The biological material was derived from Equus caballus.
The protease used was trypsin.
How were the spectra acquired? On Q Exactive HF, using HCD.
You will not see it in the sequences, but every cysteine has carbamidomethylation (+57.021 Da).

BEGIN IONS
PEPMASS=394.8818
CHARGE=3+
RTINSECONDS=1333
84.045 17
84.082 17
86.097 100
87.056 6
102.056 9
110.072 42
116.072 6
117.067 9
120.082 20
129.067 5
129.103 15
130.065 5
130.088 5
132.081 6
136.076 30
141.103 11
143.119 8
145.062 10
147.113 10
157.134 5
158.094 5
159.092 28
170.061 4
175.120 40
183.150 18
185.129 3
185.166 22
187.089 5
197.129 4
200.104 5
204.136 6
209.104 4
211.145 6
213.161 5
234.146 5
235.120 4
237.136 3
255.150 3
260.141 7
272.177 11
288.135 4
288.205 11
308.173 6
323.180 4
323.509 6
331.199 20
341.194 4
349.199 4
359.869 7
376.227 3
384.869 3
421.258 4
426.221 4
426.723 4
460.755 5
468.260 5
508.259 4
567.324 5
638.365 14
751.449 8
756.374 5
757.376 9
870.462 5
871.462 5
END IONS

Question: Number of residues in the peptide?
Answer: 11 residues.

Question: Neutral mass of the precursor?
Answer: Applying (m/z − 1.00728) × 3 yields 1181.624 Da.

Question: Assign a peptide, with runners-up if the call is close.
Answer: SGTWLAVHPSK [99%]

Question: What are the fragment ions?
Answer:
147.113  y_1+
234.146  y_2+
331.199  y_3+
468.260  y_4+
567.324  y_5+
638.365  y_6+
751.449  y_7+
376.227  y_7++
145.062  b_2+
426.723  b_8++
129.103  y_1-H2O+
130.088  y_1-NH3+
460.755  y_8-NH3++
117.067  a_2+
157.134  internal-LA-CO
185.129  internal-LA
235.120  internal-HP
237.136  internal-VH
260.141  internal-TW-CO
288.135  internal-TW
308.173  internal-AVH
421.258  internal-LAVH
84.082  immonium K-NH3
86.097  immonium L/I
110.072  immonium H
159.092  immonium W

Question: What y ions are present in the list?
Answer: y1, y2, y3, y4, y5, y6 and y7.

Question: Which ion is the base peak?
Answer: mz=86.097; ion=immonium L/I; description=the immonium ion of leucine or isoleucine

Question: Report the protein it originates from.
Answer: Sushi domain containing 2 (SUSD2, F6QE14), residues 140 to 150.